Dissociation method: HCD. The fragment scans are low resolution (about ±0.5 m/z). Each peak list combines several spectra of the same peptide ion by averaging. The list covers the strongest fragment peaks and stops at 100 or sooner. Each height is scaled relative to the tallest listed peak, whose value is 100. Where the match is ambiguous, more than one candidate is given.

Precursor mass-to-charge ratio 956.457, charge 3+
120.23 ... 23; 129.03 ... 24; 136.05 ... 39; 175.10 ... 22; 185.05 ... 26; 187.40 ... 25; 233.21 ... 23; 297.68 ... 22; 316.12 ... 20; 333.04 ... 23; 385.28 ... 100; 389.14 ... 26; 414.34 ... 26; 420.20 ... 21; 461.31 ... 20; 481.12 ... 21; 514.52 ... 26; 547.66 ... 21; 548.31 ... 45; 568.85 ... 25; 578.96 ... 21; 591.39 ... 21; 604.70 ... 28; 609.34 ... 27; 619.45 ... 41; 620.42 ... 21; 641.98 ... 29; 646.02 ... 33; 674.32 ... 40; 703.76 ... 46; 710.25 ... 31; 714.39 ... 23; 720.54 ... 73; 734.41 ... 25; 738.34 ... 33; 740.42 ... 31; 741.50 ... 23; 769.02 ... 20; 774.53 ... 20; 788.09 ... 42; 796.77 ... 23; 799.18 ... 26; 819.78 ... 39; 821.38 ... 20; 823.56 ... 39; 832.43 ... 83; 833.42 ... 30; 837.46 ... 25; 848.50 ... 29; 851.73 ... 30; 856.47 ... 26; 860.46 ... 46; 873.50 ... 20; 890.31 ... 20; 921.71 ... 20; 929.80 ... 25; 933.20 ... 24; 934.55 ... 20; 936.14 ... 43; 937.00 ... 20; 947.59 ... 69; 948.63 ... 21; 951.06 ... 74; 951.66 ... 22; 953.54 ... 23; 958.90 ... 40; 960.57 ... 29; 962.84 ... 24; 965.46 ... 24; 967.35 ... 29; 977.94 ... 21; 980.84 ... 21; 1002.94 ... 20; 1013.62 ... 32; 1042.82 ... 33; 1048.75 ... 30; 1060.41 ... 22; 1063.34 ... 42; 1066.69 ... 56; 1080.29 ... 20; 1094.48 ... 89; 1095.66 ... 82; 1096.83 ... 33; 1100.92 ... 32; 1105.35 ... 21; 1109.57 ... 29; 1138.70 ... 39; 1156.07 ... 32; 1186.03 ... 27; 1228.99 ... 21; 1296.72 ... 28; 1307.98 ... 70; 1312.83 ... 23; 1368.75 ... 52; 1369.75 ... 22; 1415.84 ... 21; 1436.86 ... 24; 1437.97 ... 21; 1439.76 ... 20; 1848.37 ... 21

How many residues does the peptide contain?
It has 25 residues.

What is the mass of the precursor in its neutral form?
The calculation (m/z − 1.00728) × 3 returns 2866.349 Da.

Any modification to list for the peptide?
No, none.

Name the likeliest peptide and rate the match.
MSMLFQSGALFTDMNVFDNVAYPLR (confidence 0.99)

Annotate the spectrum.
- 175.10: y1
- 385.28: y3
- 548.31: y4
- 619.45: y5
- 832.43: y7
- 947.59: y8
- 1094.48: y9
- 1307.98: y11
- 1368.75: y24^2+
- 738.34: b6
- 953.54: b9
- 1296.72: b12-H2O
- 1066.69: b10 or b19-H2O^2+
- 120.23: imm. F
- 136.05: imm. Y
- 620.42: y5 isotope
- 833.42: y7 isotope
- 948.63: y8 isotope